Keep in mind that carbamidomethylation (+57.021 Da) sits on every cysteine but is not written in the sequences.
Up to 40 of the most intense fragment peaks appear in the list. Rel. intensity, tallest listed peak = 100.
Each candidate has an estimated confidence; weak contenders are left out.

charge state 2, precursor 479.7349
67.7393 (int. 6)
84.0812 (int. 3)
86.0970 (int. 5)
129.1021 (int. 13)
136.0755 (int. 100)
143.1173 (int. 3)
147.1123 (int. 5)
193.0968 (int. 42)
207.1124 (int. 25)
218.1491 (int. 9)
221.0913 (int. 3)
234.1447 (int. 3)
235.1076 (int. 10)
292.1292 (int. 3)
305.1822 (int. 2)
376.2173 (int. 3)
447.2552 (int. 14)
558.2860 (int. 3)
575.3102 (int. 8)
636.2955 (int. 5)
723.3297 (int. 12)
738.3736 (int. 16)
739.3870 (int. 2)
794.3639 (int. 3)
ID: GYYQAAASK, 99%
Chemical formula: C43H63N11O14
Monoisotopic mass: 957.4556 Da
Mass error: -0.4 ppm
Bond coverage: 7 of 8
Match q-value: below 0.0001
Species: Pseudomonas putida
Identified fragments: 136.08 -> Y immonium; 193.10 -> a2; 738.37 -> y7; 447.26 -> y5; 129.10 -> y1-H2O; 575.31 -> y6; 147.11 -> y1; 292.13 -> internal YQ; 376.22 -> y4; 84.08 -> K-NH3 immonium; 221.09 -> b2; 558.29 -> y6-NH3; 234.14 -> y2; 305.18 -> y3

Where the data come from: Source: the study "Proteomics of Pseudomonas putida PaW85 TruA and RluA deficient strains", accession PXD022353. The sample material stems from Pseudomonas putida KT2440. Experimental condition: strain: PaW85 (KT2440 isogenic); material: whole cells; genotype: wild type; medium: M9 glucose + casamino acids; time: mid-log phase. Enzyme used for proteolysis: trypsin. Which instrument? LTQ Orbitrap XL.